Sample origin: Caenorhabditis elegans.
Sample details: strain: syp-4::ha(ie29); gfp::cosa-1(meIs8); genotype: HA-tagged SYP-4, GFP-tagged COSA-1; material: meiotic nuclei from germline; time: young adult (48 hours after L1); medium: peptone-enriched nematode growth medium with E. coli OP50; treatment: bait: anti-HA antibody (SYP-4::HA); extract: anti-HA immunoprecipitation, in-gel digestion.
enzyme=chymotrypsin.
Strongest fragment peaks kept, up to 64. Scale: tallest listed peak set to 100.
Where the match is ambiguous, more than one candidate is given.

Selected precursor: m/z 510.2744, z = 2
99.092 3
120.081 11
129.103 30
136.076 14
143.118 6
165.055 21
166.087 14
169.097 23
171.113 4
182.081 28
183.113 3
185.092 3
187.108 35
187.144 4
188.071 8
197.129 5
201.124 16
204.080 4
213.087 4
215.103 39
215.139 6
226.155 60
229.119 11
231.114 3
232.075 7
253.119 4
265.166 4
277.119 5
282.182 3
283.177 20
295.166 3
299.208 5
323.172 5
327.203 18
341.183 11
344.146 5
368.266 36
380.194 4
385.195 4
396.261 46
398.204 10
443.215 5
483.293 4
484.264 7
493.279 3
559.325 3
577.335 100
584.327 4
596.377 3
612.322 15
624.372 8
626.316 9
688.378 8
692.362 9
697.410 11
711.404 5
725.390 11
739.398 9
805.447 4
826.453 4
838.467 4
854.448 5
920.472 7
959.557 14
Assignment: VDIDPKGIY 99%
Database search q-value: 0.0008 | Protein: Eukaryotic translation initiation factor 3 subunit L (eif-3.L, Q95QW0) | Residues the ladder does not order: P5-G7
Annotation:
577.335 → y5
396.261 → internal PKGI
215.103 → b2
187.108 → a2
182.081 → y1
283.177 → internal PKG
136.076 → Imm-Y
341.183 → internal DPK
725.390 → b7
398.204 → internal DPKG
692.362 → y6
920.472 → y8
299.208 → internal KGI
344.146 → internal DID
443.215 → b4
805.447 → y7
838.467 → b8
295.166 → y2